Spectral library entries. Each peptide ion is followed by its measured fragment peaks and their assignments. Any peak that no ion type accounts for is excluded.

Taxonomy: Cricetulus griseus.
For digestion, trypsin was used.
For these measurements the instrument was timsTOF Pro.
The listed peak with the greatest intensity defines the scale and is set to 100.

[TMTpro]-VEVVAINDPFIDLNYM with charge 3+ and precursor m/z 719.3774
136.076,100% = imm(Y)
150.057,12% = y1
217.135,12% = int(PF-CO)
228.134,3% = int(IN)
245.129,3% = int(PF)
358.213,3% = int(PFI)
376.185,3% = int(FID)
404.286,11% = b1
456.246,4% = int(IDLN)
473.239,21% = int(DPFI)
505.333,3% = a2
533.326,30% = b2
604.399,10% = a3
632.392,69% = b3
703.464,5% = a4
731.461,65% = b4
802.498,76% = b5
915.590,7% = b6
1144.660,7% = b8
1224.684,7% = b9-NH3
Assignment confidence: 0.99

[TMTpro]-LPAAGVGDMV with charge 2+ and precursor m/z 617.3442
104.054,13% = imm(M)
305.214,8% = whole tag
390.306,18% = a1
403.161,2% = y4-H2O
418.299,58% = b1
515.357,5% = b2
558.397,4% = a3
586.387,58% = b3
657.422,20% = b4
714.445,100% = b5
813.506,2% = b6
985.564,9% = b8
Assignment confidence: 0.98